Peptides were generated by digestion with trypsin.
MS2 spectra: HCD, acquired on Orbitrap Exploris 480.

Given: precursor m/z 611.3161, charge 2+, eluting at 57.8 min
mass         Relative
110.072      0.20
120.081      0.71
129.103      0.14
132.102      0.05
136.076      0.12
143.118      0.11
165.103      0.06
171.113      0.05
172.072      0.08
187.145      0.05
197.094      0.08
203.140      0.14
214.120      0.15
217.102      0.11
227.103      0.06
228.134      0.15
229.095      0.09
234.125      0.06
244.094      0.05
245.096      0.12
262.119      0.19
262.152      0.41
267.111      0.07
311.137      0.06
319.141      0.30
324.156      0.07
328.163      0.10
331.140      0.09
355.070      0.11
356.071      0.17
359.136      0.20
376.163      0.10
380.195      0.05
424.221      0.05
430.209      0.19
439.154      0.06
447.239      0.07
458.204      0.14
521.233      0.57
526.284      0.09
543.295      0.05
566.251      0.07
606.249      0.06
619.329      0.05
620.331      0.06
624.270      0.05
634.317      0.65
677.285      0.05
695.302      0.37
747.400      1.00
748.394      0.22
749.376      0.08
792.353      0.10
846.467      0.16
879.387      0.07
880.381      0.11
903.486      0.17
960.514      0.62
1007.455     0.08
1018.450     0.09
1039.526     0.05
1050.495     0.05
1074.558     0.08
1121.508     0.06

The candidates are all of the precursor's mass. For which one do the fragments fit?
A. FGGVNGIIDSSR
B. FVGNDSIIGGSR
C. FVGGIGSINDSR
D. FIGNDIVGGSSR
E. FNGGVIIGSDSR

E
The b and y ion matches total 5 for A, 2 for B, 2 for C, 2 for D and 11 for E.

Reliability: almost certain
Matched peaks: 747.400 -> y7, 120.081 -> immonium F, 634.317 -> y6, 960.514 -> y10, 521.233 -> y5, 262.152 -> y2, 319.141 -> b3, 359.136 -> b4-NH3, 262.119 -> b2, 903.486 -> y9, 846.467 -> y8, 214.120 -> internal GGV, 458.204 -> b5-NH3, 245.096 -> b2-NH3, 143.118 -> internal IG-CO, 376.163 -> b4, 328.163 -> internal NGGV, 229.095 -> internal NGG, 1074.558 -> y11, 172.072 -> internal NG, 234.125 -> a2, 171.113 -> internal IG